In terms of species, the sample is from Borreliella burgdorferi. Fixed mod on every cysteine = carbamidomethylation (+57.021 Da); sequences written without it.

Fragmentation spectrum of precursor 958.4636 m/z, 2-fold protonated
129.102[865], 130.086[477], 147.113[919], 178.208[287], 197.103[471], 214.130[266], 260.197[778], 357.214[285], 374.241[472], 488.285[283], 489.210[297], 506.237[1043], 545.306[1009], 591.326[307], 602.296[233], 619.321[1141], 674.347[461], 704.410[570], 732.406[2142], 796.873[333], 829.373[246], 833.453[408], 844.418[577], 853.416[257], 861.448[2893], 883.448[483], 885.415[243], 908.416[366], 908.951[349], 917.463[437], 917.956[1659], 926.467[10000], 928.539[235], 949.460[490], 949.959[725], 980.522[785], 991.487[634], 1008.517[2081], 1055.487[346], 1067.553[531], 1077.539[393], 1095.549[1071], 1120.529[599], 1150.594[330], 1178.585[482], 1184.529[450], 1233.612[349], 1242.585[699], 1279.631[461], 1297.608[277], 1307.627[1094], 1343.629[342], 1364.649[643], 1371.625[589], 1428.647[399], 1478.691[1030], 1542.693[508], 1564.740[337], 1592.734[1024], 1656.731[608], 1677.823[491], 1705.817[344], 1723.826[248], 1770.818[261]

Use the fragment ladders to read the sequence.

The precursor at m/z 958.4636, charge 2+, has a neutral mass of 1914.913 Da.

In the y series, reading runs from the C-terminus and begins at water plus a proton (19.018):
y1 147.113: +128.095 = K
y2 260.197: +113.084 = L/I
y3 374.241: +114.044 = N
y4 488.285: +114.044 = N
y5 545.306: +57.021 = G
y6 674.347: +129.041 = E
y8 908.416: +234.069 = a gap that fits M(+15.99) + S (order open)
y9 1055.487: +147.071 = F
y10 1184.529: +129.042 = E
y11 1297.608: +113.079 = L/I
MH+ minus the last y ion: 618.31 = a stretch that the mass alone does not identify

The b ladder begins at 1.007 (a proton) and is read from the N-terminus:
b2 214.130: +213.123 = a gap that fits G + R, or N + V (order open)
b4 506.237: +292.107 = a gap that fits E + Y (order open)
b5 619.321: +113.084 = L/I
b6 732.406: +113.085 = L/I
b7 861.448: +129.042 = E
b8 1008.517: +147.069 = F
b9 1095.549: +87.032 = S
b10 1242.585: +147.036 = M(+15.99)
b11 1371.625: +129.040 = E
b12 1428.647: +57.022 = G
b13 1542.693: +114.046 = N
b14 1656.731: +114.038 = N
MH+ minus water minus the last b ion: 241.18 = a gap that fits K + L/I (order open)

From these steps alone: [213.123 Da][292.107 Da]LLEFSM[+15.9949]EGNNLK. I and L are not distinguished.

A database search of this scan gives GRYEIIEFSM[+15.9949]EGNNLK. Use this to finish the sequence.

The gap of 213.123 is GR, calculated 213.123.
The gap of 292.107 is YE, calculated 292.106.
Peptide mass: 1914.915 Da (calculated).

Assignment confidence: very high
What each peak is: {"y1": 147.11, "y2": 260.20, "y3": 374.24, "y4": 488.29, "y5": 545.31, "y6": 674.35, "y8": 908.42, "y9": 1055.49, "y10": 1184.53, "y11": 1297.61, "b2": 214.13, "b4": 506.24, "b5": 619.32, "b6": 732.41, "b7": 861.45, "b8": 1008.52, "b9": 1095.55, "b10": 1242.59, "b11": 1371.63, "b12": 1428.65, "b13": 1542.69, "b14": 1656.73, "b15²⁺": 885.42, "y1-H2O": 129.10, "y1-NH3": 130.09, "y3-NH3": 357.21, "y10-CH4SO": 1120.53, "y11-CH4SO": 1233.61, "b2-NH3": 197.10, "b4-NH3": 489.21, "b5-NH3": 602.30, "b7-NH3": 844.42, "b8-NH3": 991.49, "b9-H2O": 1077.54, "b10-CH4SO": 1178.59, "b11-CH4SO": 1307.63, "b12-CH4SO": 1364.65, "b13-CH4SO": 1478.69, "b14-CH4SO": 1592.73, "b15-CH4SO": 1705.82, "a5": 591.33, "a6": 704.41, "a7": 833.45, "a8": 980.52, "a9": 1067.55, "a11": 1343.63, "p-CH4SO²⁺": 926.47, "p-H2O²⁺": 949.46, "p-NH3²⁺": 949.96}